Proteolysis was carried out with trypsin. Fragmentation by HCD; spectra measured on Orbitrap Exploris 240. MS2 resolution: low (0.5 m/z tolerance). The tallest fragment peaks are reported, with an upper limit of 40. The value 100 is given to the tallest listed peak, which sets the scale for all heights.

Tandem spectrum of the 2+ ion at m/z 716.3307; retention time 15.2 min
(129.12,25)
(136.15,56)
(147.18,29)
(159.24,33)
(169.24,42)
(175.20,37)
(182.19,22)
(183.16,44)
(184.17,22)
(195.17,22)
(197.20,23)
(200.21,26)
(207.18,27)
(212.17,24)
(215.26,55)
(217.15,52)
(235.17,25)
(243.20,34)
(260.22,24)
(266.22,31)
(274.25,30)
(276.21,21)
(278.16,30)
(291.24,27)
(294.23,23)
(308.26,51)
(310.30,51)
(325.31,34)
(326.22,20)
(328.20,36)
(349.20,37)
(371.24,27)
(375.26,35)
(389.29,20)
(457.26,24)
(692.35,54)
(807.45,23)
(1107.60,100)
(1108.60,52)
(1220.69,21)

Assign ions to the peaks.
175.20 [y1 +R], 274.25 [y2 +V], 375.26 [y3 +T], 692.35 [y6 +GME], 807.45 [y7 +D], 1107.60 [y10 +GNE], 1220.69 [y11 +I], 212.17 [b2 +NP], 325.31 [b3 +I], 195.17 [b2-NH3], 308.26 [b3-NH3], 1108.60 [y10 iso1]

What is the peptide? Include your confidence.
  NPIGNEDGMETVR	near certain, 99%